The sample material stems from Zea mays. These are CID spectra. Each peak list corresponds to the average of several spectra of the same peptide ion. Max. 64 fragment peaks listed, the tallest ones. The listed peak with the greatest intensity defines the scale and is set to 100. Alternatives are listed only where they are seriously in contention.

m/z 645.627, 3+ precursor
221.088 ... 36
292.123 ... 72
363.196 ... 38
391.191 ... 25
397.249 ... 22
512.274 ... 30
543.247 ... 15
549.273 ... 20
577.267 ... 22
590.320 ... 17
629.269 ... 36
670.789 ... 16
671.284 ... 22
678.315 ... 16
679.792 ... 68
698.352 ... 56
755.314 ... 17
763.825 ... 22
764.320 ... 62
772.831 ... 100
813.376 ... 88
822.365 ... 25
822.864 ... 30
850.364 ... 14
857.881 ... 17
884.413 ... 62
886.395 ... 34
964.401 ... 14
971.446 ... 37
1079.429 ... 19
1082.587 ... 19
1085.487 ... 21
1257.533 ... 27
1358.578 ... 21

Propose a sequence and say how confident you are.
{"YGAVWTGDNSADWDHLK": 0.99}

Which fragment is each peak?
397.25: y3; 512.27: y4; 698.35: y5; 813.38: y6; 884.41: y7; 971.45: y8; 1085.49: y9; 543.25: y9++; 1257.53: y11; 629.27: y11++; 1358.58: y12; 679.79: y12++; 772.83: y13++; 822.37: y14++; 857.88: y15++; 886.40: y16++; 221.09: b2; 292.12: b3; 391.19: b4; 577.27: b5; 678.32: b6; 850.36: b8; 964.40: b9; 670.79: y12-H2O++; 671.28: y12-NH3++; 763.83: y13-H2O++; 764.32: y13-NH3++; 363.20: a4; 549.27: a5; 822.86: y14++ isotope

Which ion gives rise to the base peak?
Ion: y13++. m/z: 772.831. Corresponds to the last 13 residues (WTGDNSADWDHLK), charge 2+.

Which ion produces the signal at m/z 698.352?
At m/z 698.352: y5, corresponding to the last 5 residues (WDHLK), charge 1+.